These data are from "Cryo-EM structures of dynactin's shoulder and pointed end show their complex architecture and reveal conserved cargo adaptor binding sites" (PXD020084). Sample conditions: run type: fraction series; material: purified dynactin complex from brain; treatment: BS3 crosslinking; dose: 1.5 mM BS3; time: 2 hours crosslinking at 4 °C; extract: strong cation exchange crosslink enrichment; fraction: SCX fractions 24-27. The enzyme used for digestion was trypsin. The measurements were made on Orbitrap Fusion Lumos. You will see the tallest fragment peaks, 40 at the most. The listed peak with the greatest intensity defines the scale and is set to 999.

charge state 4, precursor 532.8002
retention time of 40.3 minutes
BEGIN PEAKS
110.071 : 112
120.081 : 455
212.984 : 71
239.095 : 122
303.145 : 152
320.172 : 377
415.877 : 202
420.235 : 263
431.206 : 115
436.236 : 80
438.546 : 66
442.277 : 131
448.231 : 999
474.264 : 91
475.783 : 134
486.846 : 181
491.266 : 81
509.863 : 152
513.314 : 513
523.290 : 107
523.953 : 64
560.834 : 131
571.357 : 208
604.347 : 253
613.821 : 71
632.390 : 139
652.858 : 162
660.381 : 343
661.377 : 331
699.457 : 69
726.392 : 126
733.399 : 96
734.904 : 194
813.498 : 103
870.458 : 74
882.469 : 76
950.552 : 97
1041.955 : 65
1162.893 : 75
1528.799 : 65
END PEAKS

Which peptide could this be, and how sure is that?
RATLAFFNSAVHNKPSLVR (99%)

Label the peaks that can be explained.
mz,ion
571.357,y5+
699.457,y6+
813.498,y7+
950.552,y8+
475.783,y8++
560.834,y10++
604.347,y11++
661.377,y12++
734.904,y13++
442.277,b4+
513.314,b5+
660.381,b6+
652.858,y12-NH3++
726.392,y13-NH3++
632.390,a6+
110.071,imm(H)
120.081,imm(F)

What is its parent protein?
Cullin-associated NEDD8-dissociated protein 2 (CAND2, O75155), residues 1029 to 1047.

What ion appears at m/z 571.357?
The ion observed at m/z 571.357 is y5+. It represents the last 5 residues (PSLVR), charge 1+.

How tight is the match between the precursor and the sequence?
The m/z should be 532.7998 in theory, so the error is +0.7 ppm.